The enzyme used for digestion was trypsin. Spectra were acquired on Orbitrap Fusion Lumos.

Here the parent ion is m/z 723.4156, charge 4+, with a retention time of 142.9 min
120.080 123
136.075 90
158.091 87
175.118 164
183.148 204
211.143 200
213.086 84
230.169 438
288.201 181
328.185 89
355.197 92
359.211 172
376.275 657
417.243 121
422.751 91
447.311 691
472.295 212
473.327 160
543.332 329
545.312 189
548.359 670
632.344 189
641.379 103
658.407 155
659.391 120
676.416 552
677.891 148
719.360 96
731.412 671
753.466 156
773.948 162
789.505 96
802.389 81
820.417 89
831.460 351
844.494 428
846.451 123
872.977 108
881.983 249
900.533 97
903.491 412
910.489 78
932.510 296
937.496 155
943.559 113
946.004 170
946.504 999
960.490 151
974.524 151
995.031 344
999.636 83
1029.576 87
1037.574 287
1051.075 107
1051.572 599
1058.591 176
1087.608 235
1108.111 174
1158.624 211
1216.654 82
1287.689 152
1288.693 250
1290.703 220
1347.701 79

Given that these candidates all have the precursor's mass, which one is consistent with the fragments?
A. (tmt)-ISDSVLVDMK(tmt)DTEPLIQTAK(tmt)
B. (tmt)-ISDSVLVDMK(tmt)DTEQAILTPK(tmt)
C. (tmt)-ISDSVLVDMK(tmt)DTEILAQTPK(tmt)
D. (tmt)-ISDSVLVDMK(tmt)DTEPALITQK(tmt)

Answer A: (tmt)-ISDSVLVDMK(tmt)DTEPLIQTAK(tmt). A count of matched b and y ions gives 19 for A, 13 for B, 13 for C and 13 for D.

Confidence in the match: firm
Assigned peaks: 183.148 [internal PL-28], 211.143 [internal PL], 230.169 [intact tag], 328.185 [internal LVD], 376.275 [y1], 447.311 [y2], 545.312 [b3], 548.359 [y3], 632.344 [b4], 658.407 [y4-18], 659.391 [y4-17], 676.416 [y4], 719.360 [internal DMK(tmt)D], 731.412 [b5], 773.948 [b10^2], 789.505 [y5], 831.460 [b11^2], 844.494 [b6], 872.977 [b12-18^2], 881.983 [b12^2], 937.496 [b13-18^2], 943.559 [b7], 946.504 [b13^2], 995.031 [b14^2], 999.636 [y7], 1051.572 [b15^2], 1058.591 [b8], 1108.111 [b16^2]